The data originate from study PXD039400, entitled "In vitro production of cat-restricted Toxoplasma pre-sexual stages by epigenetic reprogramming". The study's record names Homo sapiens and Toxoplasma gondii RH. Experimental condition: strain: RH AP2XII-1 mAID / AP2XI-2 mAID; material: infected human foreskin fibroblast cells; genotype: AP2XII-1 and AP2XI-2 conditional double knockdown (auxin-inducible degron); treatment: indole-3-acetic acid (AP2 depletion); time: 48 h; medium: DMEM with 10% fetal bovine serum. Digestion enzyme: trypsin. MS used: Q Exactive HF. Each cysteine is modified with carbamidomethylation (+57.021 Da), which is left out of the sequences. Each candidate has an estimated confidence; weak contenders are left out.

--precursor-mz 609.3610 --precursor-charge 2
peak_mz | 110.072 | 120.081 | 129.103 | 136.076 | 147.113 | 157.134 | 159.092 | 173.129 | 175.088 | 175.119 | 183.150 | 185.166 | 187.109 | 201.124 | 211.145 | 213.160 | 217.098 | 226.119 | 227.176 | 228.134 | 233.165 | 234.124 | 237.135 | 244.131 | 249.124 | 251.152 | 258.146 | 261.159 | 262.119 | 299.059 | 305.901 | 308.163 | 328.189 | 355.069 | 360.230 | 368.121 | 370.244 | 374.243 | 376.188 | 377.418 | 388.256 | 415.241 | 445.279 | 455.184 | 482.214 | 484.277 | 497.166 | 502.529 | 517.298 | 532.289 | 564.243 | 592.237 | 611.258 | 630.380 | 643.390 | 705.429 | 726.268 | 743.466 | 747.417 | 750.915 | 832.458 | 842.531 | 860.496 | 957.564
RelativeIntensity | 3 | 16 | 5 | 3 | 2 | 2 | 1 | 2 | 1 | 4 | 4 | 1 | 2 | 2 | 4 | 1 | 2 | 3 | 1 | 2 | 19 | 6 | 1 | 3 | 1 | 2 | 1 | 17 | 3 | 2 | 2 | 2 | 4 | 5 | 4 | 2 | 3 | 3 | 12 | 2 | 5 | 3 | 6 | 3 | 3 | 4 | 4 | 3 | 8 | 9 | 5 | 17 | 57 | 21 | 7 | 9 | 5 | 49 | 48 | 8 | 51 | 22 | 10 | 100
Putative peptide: FLDVLLEQLK
Confidence: confident
Modifications: none; Formula: C58H96N12O16; Theoretical neutral mass: 1216.7067 Da; Error: +0.6 ppm; Protein match: PUB domain-containing protein (BN1205_052770, B9QHD0); Protein's organism: Toxoplasma gondii
Assigned peaks: 120.081 = immonium F; 129.103 = y1-H2O; 147.113 = y1; 185.166 = VL-CO internal; 213.160 = VL internal; 227.176 = LL internal; 233.165 = a2; 261.159 = b2; 328.189 = LDV internal; 370.244 = y3-H2O; 376.188 = b3; 388.256 = y3; 484.277 = LLEQ internal; 517.298 = y4; 630.380 = y5; 743.466 = y6; 842.531 = y7; 957.564 = y8